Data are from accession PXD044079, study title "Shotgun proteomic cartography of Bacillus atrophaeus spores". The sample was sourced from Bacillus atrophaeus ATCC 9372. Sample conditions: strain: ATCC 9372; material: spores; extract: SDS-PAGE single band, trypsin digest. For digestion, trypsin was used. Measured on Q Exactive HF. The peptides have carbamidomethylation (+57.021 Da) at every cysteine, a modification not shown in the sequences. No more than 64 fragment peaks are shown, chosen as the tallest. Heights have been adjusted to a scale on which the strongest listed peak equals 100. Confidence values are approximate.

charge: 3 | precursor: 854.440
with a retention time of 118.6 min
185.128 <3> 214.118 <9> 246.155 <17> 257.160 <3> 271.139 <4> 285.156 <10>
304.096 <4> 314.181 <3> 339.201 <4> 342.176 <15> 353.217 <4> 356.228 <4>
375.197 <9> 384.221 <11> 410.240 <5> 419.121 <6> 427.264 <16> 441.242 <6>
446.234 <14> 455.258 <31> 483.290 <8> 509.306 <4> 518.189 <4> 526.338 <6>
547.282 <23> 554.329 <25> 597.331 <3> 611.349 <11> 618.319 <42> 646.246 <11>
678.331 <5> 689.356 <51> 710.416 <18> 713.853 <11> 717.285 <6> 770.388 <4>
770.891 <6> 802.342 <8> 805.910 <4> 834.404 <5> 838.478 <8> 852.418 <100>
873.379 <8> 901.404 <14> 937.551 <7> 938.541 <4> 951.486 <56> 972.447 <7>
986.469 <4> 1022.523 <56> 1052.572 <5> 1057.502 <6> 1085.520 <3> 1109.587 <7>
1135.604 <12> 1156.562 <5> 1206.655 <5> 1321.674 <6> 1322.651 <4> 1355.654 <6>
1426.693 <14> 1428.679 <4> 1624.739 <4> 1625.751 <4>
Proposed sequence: AAAAGIVGVQVDGMDALAVYAATAEAR
Confidence: 99%
Could also be: none found
Modified residues: none
Explained intensity: 78%
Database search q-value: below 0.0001
Protein match: Pyruvate dehydrogenase E1 component subunit alpha (BATR1942_05060, A0ABN3Z841)
Position in protein: 226-252
Precursor neutral mass: 2560.298 Da
Annotated peaks: 185.128 int AL; 214.118 b3; 246.155 y2; 257.160 a4; 271.139 int AAAG; 285.156 b4; 304.096 int DGM; 314.181 a5; 342.176 b5; 375.197 y3; 384.221 int VGVQ; 419.121 int DGMD; 427.264 a6; 446.234 y4; 455.258 b6; 547.282 y5; 554.329 b7; 611.349 b8; 618.319 y6; 689.356 y7; 710.416 b9; 834.404 y8-H2O; 838.478 b10; 852.418 y8; 937.551 b11; 951.486 y9; 1022.523 y10; 1052.572 b12; 1109.587 b13; 1135.604 y11; 1321.674 y13; 1355.654 b15; 1426.693 b16